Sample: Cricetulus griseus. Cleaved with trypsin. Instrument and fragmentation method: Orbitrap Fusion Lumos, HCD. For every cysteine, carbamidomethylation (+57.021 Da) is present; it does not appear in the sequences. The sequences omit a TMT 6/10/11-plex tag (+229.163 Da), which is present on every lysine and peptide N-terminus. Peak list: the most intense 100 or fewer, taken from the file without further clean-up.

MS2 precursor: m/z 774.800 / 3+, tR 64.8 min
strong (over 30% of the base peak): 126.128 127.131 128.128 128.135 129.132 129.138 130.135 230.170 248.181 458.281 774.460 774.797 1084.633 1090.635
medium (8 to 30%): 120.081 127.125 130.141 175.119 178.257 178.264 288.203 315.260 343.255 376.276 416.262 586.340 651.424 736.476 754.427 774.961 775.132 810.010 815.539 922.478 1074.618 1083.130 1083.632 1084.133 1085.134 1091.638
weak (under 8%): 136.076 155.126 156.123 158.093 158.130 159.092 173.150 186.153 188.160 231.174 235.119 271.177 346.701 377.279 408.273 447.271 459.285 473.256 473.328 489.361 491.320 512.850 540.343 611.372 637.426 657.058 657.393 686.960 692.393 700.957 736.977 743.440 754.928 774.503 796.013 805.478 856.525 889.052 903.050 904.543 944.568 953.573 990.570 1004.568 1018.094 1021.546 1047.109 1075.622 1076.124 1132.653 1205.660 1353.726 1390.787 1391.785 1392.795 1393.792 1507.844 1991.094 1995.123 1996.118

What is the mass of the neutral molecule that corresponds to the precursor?
M = (m/z − 1.00728) × 3 = 2321.378 Da.

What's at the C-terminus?
It is arginine (R).

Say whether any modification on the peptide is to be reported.
No.

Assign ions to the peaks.
175.119	y1
288.203	y2
922.478	y7
1021.546	y8
1507.844	y10
754.427	y10^2
990.570	y12^2
343.255	b1
815.539	b3
408.273	b3^2
651.424	b5^2
700.957	b6^2
736.476	b7^2
810.010	b8^2
903.050	b9^2
953.573	b10^2
1018.094	b11^2
158.093	y1-17
271.177	y2-17
944.568	b10-18^2
315.260	a1
774.797	parent^3
120.081	imm. F
159.092	imm. W
230.170	cleaved tag
126.128	tag reporter
127.125	tag reporter
127.131	tag reporter
128.128	tag reporter
128.135	tag reporter
129.132	tag reporter
129.138	tag reporter
130.135	tag reporter
130.141	tag reporter
231.174	cleaved tag 13C
736.977	b7^2 13C
754.928	y10^2 13C
775.132	parent^3 13C

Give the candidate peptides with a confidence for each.
LKDKEVAFWTELR (confidence 0.99)